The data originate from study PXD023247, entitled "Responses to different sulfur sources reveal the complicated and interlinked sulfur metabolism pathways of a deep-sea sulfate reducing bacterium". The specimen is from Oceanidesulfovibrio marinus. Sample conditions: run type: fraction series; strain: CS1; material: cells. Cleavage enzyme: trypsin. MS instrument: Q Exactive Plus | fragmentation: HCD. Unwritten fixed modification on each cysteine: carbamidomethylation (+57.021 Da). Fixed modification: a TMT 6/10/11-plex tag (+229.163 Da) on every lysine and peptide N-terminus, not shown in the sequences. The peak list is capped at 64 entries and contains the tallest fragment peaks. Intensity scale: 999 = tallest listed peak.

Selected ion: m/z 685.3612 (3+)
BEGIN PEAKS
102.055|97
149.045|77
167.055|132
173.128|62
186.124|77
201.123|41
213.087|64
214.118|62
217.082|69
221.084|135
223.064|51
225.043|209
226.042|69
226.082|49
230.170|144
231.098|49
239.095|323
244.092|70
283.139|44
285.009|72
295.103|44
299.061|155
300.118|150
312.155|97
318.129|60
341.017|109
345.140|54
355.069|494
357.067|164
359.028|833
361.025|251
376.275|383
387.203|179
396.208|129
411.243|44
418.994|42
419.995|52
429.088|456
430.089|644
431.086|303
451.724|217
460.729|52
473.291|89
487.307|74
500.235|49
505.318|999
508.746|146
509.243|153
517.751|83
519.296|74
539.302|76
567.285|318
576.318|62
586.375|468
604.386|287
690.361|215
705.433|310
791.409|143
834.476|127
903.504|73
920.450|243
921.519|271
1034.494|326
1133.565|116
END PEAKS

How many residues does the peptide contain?
Residues: 15.

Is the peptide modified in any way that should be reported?
No, nothing to report.

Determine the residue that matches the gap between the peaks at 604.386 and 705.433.
Taking the difference yields 101.047, in agreement with threonine (T), residue mass 101.048.

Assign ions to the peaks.
ion	m/z
immonium E	102.055
whole tag	230.170
int. SET-H2O	300.118
int. SET	318.129
int. NTE	345.140
y(1)	376.275
y(2)-H2O	487.307
y(2)	505.318
b(3)	519.296
b(4)	576.318
y(3)-H2O	586.375
y(3)	604.386
b(5)	690.361
y(4)	705.433
b(6)	791.409
y(5)	834.476
y(6)-H2O	903.504
b(7)	920.450
b(8)	1034.494
b(9)	1133.565

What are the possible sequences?
STTGNTENVSETVEK
Confidence: very high